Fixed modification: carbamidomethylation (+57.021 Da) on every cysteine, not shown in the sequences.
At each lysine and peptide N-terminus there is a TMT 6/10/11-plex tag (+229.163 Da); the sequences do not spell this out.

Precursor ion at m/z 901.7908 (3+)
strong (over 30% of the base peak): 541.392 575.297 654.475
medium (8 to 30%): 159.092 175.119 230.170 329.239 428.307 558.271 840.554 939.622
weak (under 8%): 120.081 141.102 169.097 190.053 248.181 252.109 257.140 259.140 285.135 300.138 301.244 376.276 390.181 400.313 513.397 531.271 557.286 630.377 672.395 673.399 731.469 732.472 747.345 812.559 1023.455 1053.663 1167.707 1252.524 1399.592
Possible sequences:
1. VVLLWVNNHFNDFEGDPAMTR - firm
Mods: only the fixed ones
Theoretical neutral mass: 2702.3478 Da
Mass error: +1.0 ppm
Share of listed intensity explained: 93%
Backbone bonds with an ion: 14 of 20
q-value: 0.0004
Taxon: Rattus norvegicus
Observed mass: 2702.351 Da
Residues the ladder does not order: N11-D12, F13-E14, G15-D16, P17-T20
Peak annotations:
120.081  immonium F
141.102  PA-CO internal
159.092  immonium W
169.097  PA internal
175.119  y1
230.170  whole tag
252.109  NH internal
257.140  HF-CO internal
259.140  y2-NH3
285.135  HF internal
300.138  PAM internal
301.244  a1
329.239  b1
390.181  y3-NH3
400.313  a2
428.307  b2
513.397  a3
541.392  b3
557.286  y5-H2O
558.271  y5-NH3
575.297  y5
654.475  b4
747.345  y7
812.559  a5
840.554  b5
939.622  b6
1023.455  y9
1053.663  b7
1167.707  b8
1252.524  y11
1399.592  y12

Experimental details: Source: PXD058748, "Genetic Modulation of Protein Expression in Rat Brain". Species sampled: Rattus norvegicus. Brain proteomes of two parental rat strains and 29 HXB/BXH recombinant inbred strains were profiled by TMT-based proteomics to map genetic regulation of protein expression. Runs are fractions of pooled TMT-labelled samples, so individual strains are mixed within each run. Conditions of this sample: material: whole brain. The proteins were cleaved with trypsin. How were the spectra acquired? On Orbitrap Fusion, using HCD.